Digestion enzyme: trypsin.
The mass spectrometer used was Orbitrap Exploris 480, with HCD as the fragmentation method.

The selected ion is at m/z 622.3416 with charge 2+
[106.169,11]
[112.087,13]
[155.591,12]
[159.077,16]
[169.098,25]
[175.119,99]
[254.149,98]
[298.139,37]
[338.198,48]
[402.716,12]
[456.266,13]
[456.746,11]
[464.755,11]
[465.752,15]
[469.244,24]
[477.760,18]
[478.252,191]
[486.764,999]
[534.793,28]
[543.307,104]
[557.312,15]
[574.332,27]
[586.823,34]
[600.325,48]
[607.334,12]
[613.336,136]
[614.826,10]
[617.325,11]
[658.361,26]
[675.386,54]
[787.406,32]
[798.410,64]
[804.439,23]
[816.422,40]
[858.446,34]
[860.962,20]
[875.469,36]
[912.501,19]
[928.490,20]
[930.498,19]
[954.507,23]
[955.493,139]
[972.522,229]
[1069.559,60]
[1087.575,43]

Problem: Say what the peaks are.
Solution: y(1) +R = 175.119 | y(6) = 675.386 | y(6) 2+ = 338.198 | y(7) +E = 804.439 | y(7) 2+ = 402.716 | y(8) +A = 875.469 | y(9) +P = 972.522 | y(9) 2+ = 486.764 | y(10) 2+ +I = 543.307 | y(11) 2+ +S = 586.823 | b(2) +AS = 159.077 | b(11) = 1069.559 | y(4)-NH3 = 456.266 | y(5)-NH3 = 557.312 | y(6)-NH3 = 658.361 | y(7)-NH3 = 787.406 | y(8)-NH3 = 858.446 | y(9)-H2O = 954.507 | y(9)-NH3 = 955.493 | y(9)-H2O 2+ = 477.760 | y(9)-NH3 2+ = 478.252 | y(10)-NH3 2+ = 534.793 | b(3)-H2O = 254.149 | prec-H2O 2+ = 613.336 | internal PA = 169.098 | internal PAE = 298.139 | imm(R-NH3) = 112.087

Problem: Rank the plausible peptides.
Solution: ASIPAETTAARR
Posterior probability: 0.99